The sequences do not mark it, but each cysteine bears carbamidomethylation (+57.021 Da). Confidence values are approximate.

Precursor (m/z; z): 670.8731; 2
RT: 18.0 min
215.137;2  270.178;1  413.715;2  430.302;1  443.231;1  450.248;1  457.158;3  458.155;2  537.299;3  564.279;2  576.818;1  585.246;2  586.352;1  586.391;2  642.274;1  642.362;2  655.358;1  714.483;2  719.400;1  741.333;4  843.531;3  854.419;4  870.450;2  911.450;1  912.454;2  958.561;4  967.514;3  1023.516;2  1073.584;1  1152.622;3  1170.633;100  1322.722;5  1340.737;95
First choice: GLPDDEKGVLIGK
ID confidence: 99%
Also possible: none in contention
Chemical formula: C59H101N15O20
Theoretical neutral mass: 1339.7347 Da
Explained intensity: 86%
Backbone bonds with an ion: 8 of 12
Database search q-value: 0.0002
Protein: 2-alkenal reductase (Amuc_0669, B2UPX1)
Peptide ends: one end was not made by the enzyme
Ion assignments: 430.302 = y4, 586.391 = y6, 714.483 = y7, 843.531 = y8, 958.561 = y9, 1073.584 = y10, 537.299 = y10^2, 1170.633 = y11, 642.362 = y12^2, 911.450 = b9, 1152.622 = y11-18, 576.818 = y11-18^2, 1340.737 = parent, 457.158 = internal PDDE, 642.274 = internal PDDEKG

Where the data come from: Origin (species): Akkermansia muciniphila ATCC BAA-835. Conditions of this sample: strain: ATCC BAA-835; treatment: monoculture; medium: BHI base medium; material: cell pellet; time: 24 h. Cleaved with trypsin. The mass spectrometer used for acquisition was timsTOF Pro.